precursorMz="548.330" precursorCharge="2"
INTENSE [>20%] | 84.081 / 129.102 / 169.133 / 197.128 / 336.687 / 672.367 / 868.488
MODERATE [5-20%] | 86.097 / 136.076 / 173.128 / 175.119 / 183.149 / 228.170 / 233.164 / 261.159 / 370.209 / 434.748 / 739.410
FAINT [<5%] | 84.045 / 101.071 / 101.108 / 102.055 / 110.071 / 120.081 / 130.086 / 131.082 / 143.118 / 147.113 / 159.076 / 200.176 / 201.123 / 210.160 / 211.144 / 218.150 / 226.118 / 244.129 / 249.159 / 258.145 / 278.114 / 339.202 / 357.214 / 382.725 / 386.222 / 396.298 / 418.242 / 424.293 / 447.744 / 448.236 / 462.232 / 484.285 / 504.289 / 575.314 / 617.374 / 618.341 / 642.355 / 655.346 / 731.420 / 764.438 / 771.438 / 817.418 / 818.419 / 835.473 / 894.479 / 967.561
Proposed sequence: KVPVPIGTER
ID confidence: high, 99%
Modified residues: none
Share of listed intensity explained: 57%
Bond coverage: 7 of 9
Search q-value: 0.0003
Precursor neutral mass: 1094.645 Da
Assigned peaks:
868.488  y8+
672.367  y6+
336.687  y6++
169.133  int VP-CO
197.128  int VP
84.081  immonium K-NH3
86.097  immonium L/I
228.170  b2+
434.748  y8++
175.119  y1+
101.108  a1+
211.144  b2-NH3+
210.160  b2-H2O+
462.232  y4+
967.561  y9+
84.045  immonium E-H2O
771.438  y7+
102.055  immonium E
655.346  y6-NH3+
159.076  int GT
575.314  y5+
200.176  a2+
396.298  a4+
484.285  y9++
386.222  y7++
131.082  int GT-CO
424.293  b4+

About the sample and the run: Organisms in this study: Homo sapiens and Mus musculus. Proteins were proteolysed with trypsin. Which instrument? Q Exactive.